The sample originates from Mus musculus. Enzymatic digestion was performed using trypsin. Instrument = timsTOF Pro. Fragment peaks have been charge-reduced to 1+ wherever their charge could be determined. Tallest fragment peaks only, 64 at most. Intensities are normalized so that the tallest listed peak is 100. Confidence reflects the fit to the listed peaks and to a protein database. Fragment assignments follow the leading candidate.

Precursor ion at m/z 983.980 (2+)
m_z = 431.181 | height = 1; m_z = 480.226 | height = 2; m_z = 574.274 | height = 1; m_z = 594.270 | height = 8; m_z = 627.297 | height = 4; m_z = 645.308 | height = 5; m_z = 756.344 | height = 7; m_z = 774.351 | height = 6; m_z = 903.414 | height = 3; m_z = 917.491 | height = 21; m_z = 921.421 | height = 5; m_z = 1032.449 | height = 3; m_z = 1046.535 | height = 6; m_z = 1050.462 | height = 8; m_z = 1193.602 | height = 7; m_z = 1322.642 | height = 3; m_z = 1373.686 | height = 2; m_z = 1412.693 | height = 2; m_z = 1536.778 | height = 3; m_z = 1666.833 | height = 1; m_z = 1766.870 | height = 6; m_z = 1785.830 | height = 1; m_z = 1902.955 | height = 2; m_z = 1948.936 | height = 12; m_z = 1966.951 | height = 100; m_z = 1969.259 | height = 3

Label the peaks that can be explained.
ion	m/z
y3	480.23
y4	594.27
y7	917.49
y8	1046.54
y9	1193.60
y10	1322.64
y11	1536.78
y13	1766.87
b4	431.18
b5	645.31
b6	774.35
b7	921.42
b8	1050.46
b11	1373.69
b5-18	627.30
b6-18	756.34
b7-18	903.41
b8-18	1032.45
precursor	1966.95
int TEK(hib)E	574.27

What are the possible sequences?
EATEK(hib)EFEPLLNWM(ox)K, probability 90%

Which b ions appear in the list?
b4, b5, b6, b7, b8 and b11.

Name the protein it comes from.
Endoplasmin (Hsp90b1, P08113), residues 609 to 623.

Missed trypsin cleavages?
No site was missed.